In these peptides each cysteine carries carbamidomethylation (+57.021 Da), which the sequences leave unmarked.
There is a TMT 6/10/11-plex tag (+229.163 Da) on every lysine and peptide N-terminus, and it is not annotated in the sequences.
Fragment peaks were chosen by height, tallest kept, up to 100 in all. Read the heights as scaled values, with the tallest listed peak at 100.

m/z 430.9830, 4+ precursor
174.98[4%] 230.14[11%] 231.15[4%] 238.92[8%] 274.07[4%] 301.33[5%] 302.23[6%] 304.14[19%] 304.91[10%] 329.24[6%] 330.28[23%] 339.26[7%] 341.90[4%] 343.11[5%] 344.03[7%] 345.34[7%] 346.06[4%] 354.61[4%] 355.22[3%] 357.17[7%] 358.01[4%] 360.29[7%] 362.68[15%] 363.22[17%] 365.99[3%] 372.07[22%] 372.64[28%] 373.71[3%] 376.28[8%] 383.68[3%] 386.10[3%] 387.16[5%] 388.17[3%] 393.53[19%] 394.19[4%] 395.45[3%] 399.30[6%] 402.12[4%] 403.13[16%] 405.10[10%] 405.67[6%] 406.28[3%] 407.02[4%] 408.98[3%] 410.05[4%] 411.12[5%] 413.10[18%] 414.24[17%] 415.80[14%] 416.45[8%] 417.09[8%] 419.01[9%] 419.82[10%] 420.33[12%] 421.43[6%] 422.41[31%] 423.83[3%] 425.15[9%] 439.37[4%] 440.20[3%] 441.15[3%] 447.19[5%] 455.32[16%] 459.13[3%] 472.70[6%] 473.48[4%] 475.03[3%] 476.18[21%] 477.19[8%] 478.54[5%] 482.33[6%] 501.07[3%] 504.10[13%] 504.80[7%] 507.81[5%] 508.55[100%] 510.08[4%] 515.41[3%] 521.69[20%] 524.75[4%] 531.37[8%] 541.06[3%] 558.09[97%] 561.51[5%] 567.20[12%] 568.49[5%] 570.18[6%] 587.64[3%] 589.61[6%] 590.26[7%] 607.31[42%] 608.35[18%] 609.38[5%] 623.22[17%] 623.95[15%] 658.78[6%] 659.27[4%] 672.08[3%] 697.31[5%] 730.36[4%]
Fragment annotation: 405.10: y3 | 476.18: y4 | 607.31: y5 | 304.14: y5(2+) | 567.20: y10(2+) | 508.55: b7(2+) | 558.09: b8(2+) | 623.22: b9(2+) | 455.32: b2-H2O | 477.19: y4 M+1 | 608.35: y5 M+1
ID: SRDDLQAVMAMVR
Estimated probability: 99%
Modifications: only the fixed ones
Precursor error: +3.8 ppm
Matched intensity: 35%
Backbone bonds with an ion: 5 of 12
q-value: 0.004
Protein: Nucleotide-binding protein YajQ (yajQ, P0A8E9)
Observed mass: 1719.903 Da

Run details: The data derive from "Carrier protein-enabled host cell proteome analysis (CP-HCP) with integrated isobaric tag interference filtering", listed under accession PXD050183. The sample material stems from Escherichia coli. Experimental condition: strain: DH5-alpha; material: cell lysate digest; medium: LB broth. Digestion: trypsin. Setup: Orbitrap Fusion, CID. Fragment m/z values are accurate only to about 0.5.